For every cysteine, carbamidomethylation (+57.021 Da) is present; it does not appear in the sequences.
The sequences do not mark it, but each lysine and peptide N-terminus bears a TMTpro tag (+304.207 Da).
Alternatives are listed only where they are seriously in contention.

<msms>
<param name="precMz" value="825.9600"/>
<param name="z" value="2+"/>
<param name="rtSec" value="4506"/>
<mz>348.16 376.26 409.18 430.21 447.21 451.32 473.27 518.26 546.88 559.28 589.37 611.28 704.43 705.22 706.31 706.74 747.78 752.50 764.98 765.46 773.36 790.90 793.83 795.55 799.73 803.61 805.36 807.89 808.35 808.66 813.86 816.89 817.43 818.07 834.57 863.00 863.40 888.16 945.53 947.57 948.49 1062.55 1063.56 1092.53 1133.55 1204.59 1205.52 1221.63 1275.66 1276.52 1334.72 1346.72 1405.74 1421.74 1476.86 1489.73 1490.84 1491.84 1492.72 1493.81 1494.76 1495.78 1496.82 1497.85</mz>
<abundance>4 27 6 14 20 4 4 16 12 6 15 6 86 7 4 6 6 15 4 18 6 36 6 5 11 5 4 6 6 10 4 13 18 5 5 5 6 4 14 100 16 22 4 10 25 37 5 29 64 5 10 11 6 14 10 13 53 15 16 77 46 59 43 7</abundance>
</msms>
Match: AAAADLQFEIAAR
Probability correct: 99%
Alternatives: none
Mods: only the fixed ones | Precursor mass error: -0.4 ppm | Matched intensity: 49% | Bond coverage: 12 of 12 | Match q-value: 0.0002 | Source protein: UvrABC system protein B (uvrB, A0A291Q5Z6) | Protein positions: 679-691 | Taxon: Streptomyces formicae | Precursor neutral mass: 1649.905 Da
Fragment ions: y4 430.21, y5 559.28, y7 834.57, y8 947.57, y9 1062.55, y10 1133.55, y11 1204.59, y12 1275.66, b1 376.26, b2 447.21, b3 518.26, b4 589.37, b5 704.43, b7 945.53, b8 1092.53, b9 1221.63, b10 1334.72, b11 1405.74, b12 1476.86, a1 348.16, parent-H2O^2 816.89, y8 M+1 948.49, y9 M+1 1063.56, y11 M+1 1205.52, y12 M+1 1276.52

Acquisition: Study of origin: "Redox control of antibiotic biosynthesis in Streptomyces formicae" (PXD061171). Sample source (organism): Streptomyces formicae. Sample conditions: material: whole-cell biomass; medium: SFM agar; time: 5 days growth. The digestion used trypsin. For these measurements the instrument was Orbitrap Eclipse and fragmentation was done by CID. MS2 resolution: low (0.5 m/z tolerance).